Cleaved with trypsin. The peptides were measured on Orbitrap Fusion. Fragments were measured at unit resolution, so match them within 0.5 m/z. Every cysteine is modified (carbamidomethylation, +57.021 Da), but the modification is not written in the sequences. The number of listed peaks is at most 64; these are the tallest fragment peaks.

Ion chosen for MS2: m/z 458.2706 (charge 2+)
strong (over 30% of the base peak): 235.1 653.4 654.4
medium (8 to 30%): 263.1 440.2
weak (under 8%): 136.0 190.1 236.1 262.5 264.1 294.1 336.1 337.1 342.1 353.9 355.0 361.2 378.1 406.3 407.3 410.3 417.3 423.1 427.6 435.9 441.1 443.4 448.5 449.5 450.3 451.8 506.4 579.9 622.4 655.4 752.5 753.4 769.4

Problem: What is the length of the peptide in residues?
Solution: It contains 7 residues.

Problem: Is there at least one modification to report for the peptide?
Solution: No.

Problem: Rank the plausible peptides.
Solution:
1. YVFVLFK | 0.99

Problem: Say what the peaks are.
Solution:
235.1,a2
263.1,b2
407.3,y3
410.3,b3
449.5,parent-H2O(2+)
506.4,y4
622.4,b5
653.4,y5
654.4,y5 13C
752.5,y6
753.4,y6 13C
769.4,b6

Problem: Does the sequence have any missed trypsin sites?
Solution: No site was missed.

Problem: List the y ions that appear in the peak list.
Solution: y3, y4, y5 and y6.

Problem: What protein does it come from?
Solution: MFT-like protein (KP509_19G003400, A0A8T2SLH8), residues 121 to 127 (other genes whose proteins hold it: 1).

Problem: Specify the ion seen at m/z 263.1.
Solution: The ion b2 gives the peak at m/z 263.1; it corresponds to the first 2 residues (YV), charge 1+.